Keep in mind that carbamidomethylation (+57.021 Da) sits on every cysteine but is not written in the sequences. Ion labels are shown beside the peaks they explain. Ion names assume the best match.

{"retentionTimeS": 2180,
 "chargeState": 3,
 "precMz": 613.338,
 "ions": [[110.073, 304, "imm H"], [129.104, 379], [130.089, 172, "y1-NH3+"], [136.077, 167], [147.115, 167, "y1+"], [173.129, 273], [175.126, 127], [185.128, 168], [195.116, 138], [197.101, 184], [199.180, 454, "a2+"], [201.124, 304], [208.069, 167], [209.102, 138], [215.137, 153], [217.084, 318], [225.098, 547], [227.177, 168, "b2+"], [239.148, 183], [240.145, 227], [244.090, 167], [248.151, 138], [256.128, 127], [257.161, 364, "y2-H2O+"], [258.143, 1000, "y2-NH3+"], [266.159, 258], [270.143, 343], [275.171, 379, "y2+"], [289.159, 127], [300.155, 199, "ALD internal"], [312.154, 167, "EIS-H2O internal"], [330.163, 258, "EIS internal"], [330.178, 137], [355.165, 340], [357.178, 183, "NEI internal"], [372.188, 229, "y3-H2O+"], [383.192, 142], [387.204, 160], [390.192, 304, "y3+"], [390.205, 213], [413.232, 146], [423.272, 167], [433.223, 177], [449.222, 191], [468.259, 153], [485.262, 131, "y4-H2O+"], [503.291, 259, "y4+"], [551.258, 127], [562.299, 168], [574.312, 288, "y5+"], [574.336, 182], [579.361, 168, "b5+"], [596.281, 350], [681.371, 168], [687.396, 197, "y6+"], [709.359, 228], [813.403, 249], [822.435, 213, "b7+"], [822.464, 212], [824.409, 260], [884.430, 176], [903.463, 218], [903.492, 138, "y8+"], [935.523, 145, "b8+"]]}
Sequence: LLSHKNEISEIALDQK (prob. 0.99)
Formula: C80H136N22O27
Monoisotopic mass: 1836.9945 Da
Cleavages seen: 10 of 15
Protein's organism: Mus musculus
Order not shown by the fragments: S3-K5, N6-E7, S9-E10

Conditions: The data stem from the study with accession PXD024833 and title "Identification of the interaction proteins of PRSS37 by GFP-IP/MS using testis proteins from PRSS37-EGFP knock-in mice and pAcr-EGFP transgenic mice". The specimen is from Mus musculus. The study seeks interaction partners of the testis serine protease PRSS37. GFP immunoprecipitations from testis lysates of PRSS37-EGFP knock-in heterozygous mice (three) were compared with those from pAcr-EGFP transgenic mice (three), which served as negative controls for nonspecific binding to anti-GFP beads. Recorded for this sample: material: testis; genotype: PRSS37-EGFP knock-in heterozygous; extract: anti-GFP immunoprecipitation. For digestion, trypsin was used. Run on TripleTOF 5600.